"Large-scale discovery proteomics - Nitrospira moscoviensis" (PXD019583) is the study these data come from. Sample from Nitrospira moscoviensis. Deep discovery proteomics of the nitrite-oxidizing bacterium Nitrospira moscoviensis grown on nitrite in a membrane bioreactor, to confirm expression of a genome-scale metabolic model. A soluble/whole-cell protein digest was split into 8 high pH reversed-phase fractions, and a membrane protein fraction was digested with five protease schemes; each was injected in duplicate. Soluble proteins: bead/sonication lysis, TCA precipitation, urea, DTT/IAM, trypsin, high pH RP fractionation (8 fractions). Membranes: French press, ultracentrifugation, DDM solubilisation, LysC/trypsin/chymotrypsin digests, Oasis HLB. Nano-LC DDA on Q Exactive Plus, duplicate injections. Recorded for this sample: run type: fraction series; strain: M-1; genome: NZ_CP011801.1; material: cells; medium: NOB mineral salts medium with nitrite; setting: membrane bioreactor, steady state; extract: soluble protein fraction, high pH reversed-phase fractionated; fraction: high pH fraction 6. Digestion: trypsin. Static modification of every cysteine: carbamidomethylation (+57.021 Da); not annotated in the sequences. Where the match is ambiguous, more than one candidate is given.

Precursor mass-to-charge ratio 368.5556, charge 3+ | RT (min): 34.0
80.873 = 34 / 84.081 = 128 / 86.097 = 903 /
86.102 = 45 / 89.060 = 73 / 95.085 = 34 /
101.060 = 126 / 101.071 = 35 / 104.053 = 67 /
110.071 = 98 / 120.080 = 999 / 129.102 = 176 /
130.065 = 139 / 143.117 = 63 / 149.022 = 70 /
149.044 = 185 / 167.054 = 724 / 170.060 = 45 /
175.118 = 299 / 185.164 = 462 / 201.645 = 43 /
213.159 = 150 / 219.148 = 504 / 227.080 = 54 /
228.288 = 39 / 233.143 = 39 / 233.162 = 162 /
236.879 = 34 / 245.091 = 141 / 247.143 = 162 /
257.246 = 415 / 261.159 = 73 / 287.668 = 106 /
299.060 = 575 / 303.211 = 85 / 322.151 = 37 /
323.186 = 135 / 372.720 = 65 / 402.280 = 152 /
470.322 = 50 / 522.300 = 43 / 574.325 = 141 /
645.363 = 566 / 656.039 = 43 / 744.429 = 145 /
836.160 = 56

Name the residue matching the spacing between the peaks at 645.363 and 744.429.
They sit 99.066 apart, and that matches valine (V) (residue mass 99.068).

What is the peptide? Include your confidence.
1. VLFVAGDVKR 0.99

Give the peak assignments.
120.080 [imm. F]; 86.097 [imm. L/I]; 645.363 [y6]; 219.148 [int FV-CO]; 185.164 [a2]; 175.118 [y1]; 233.162 [int LF-CO]; 247.143 [int FV]; 402.280 [y3]; 213.159 [b2]; 744.429 [y7]; 574.325 [y5]; 323.186 [y6++]; 84.081 [imm. K-NH3]; 287.668 [y5++]; 303.211 [y2]; 261.159 [int LF]; 372.720 [y7++]; 201.645 [y3++]